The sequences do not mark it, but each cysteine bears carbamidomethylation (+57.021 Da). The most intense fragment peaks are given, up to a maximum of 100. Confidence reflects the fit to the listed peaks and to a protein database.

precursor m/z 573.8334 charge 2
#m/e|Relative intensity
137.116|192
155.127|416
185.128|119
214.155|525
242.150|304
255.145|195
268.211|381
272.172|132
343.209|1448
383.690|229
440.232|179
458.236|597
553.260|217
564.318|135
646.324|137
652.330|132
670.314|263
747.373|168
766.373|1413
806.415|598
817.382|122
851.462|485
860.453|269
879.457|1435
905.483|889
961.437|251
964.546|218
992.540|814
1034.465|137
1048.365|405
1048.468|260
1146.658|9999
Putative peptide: R[+10.0083]EQEVNILK[+8.0142]
Certainty: 99%
Alternative assignments: none found
Mods: a heavy SILAC label on R1 and a heavy SILAC label on K9; Molecular formula: C36[13C]12H85N9[15N]6O16; Monoisotopic mass: 1145.6523 Da; Matched intensity: 70%; Cleavages seen: 5 of 8; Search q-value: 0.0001; From protein: Myosin-9 (MYH9, P35579); Observed mass: 1145.652 Da; Stretches of unproven order: R1-E4
Annotated peaks:
precursor 1146.658
b7 879.457
b6 766.373
b8 992.540
a7 851.462
y1 155.127
y2 268.211
b6 2+ 383.690
a8 964.546
b4 553.260
y1-H2O 137.116
b7 2+ 440.232
b5 652.330

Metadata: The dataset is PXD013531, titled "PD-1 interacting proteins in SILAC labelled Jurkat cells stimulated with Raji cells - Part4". The sample under study is from Homo sapiens. Jurkat-PD-1-OST cells mixed with SILAC heavy (Lys8/Arg10) Raji cells plus SEE, lysed in n-dodecyl-β-maltoside, Strep-Tactin affinity purification, trypsin digestion; Orbitrap Fusion Lumos HCD data-dependent acquisition. Recorded for this sample: strain: Jurkat T cells with heavy-labelled Raji B cells; material: PD-1-OST affinity-purified complexes from cell lysate; extract: Strep-Tactin affinity purification. The proteins had been digested by trypsin. The mass spectrometer used for acquisition was Orbitrap Fusion Lumos. Processing: isotope clusters collapsed and converted to charge 1; other peaks left as measured.